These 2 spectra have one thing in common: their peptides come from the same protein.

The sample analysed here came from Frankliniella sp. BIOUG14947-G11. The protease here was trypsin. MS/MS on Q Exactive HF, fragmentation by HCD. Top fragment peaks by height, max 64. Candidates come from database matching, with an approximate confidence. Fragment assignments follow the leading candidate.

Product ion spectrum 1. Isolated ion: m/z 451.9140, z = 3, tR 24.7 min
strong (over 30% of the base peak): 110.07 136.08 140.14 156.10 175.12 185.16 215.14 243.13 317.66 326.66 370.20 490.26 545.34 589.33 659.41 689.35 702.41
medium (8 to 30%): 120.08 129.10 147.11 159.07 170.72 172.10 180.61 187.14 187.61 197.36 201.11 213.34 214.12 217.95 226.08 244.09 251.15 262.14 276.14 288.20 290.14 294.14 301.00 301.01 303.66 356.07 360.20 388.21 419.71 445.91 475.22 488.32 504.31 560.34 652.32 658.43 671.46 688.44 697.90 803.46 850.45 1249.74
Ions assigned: 175.12: y1 +R | 290.14: y2 +D | 490.26: y3 +K[+72.0211] | 589.33: y4 +V | 702.41: y5 +L | 803.46: y6 +T | 251.15: b2 +HL | 388.21: b3 +H | 276.14: b4 2+ +Y | 652.32: b5 +T | 326.66: b5 2+ | 370.20: b3-H2O | 317.66: b5-H2O 2+ | 445.91: parent-H2O 3+ | 187.14: internal TL-CO | 215.14: internal TL | 110.07: imm(H) | 136.08: imm(Y)
Match: HLHYTLVK[+72.0211]DR
Confidence: high

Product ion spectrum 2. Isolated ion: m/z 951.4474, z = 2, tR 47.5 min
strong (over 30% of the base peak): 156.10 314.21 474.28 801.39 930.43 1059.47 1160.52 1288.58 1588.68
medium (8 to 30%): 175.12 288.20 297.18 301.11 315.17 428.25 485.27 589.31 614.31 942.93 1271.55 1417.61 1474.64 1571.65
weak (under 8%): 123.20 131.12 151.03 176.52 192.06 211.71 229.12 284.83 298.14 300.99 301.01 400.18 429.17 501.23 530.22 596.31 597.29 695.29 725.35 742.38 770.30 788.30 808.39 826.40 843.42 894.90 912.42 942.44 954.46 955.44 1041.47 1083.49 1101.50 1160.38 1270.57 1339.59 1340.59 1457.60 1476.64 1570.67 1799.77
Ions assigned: 175.12: y1 +R | 288.20: y2 +L | 474.28: y3 +W | 589.31: y4 +D | 801.39: y6 +PD | 930.43: y7 +E | 1059.47: y8 +E | 1160.52: y9 +T | 1288.58: y10 +Q | 1417.61: y11 +E | 1474.64: y12 +G | 1588.68: y13 +N | 894.90: y14 2+ +K[+72.0211] | 314.21: b2 +IK[+72.0211] | 428.25: b3 +N | 485.27: b4 +G | 614.31: b5 +E | 742.38: b6 +Q | 843.42: b7 +T | 1101.50: b9 +EE | 912.42: y7-H2O | 1041.47: y8-H2O | 1270.57: y10-H2O | 1271.55: y10-NH3 | 1570.67: y13-H2O | 1571.65: y13-NH3 | 297.18: b2-NH3 | 596.31: b5-H2O | 597.29: b5-NH3 | 725.35: b6-NH3 | 826.40: b7-NH3 | 954.46: b8-H2O | 955.44: b8-NH3 | 1083.49: b9-H2O | 942.44: parent-H2O 2+ | 942.93: parent-NH3 2+ | 301.11: internal NGE | 315.17: internal K[+72.0211]N | 429.17: internal NGEQ | 501.23: internal K[+72.0211]NGE | 530.22: internal DDWL
Match: IK[+72.0211]NGEQTEEPDDWLR
Confidence: high

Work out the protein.
Alpha-1,4 glucan phosphorylase (LOC113206561, A0A6J1SCP9, Frankliniella occidentalis).

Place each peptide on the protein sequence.
HLHYTLVKDR (35-44), IKNGEQTEEPDDWLR (171-185).

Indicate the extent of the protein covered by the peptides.
The covered part amounts to 25 of 847 residues (3%).